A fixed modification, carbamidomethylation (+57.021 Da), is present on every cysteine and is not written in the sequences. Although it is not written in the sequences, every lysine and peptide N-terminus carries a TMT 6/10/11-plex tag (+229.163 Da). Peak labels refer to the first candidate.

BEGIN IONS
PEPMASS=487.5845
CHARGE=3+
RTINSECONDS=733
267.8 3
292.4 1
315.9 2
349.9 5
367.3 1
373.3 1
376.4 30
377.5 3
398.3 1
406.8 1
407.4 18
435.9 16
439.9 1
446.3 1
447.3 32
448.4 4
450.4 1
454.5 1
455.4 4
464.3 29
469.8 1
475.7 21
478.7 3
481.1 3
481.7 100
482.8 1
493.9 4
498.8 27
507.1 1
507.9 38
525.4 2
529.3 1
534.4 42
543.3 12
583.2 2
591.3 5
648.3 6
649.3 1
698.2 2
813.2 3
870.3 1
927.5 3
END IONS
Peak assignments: y1 376.4 | y2 447.3 | y3 534.4 | y3^2 267.8 | y4 591.3 | y5 648.3 | b4^2 349.9 | b5 813.2 | b5^2 407.4 | b6^2 435.9 | b7 927.5 | b7^2 464.3 | b8^2 507.9 | b9^2 543.3 | y5-H2O^2 315.9 | b7-H2O^2 455.4 | b8-H2O^2 498.8 | precursor-H2O^3 481.7 | y1 M+1 377.5 | y2 M+1 448.4 | y5 M+1 649.3
Best match: HSEDDGGSAK (99%)
Elemental formula: C54[13C]8H99N15[15N]2O23
Theoretical neutral mass: 1459.7309 Da
Precursor error: +0.5 ppm
Matched intensity: 88%
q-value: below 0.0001
Neutral mass: 1459.732 Da
Order not shown by the fragments: H1-D4

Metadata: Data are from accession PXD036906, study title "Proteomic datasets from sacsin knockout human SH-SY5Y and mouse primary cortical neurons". Sampled organism(s): Mus musculus. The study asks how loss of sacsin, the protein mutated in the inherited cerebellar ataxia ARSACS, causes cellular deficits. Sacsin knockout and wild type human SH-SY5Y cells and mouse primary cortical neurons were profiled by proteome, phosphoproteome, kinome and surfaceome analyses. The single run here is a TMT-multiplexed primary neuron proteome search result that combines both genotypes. Enzyme used for proteolysis: trypsin. Precursor fragmentation: CID. Fragments were measured at unit resolution, so match them within 0.5 m/z.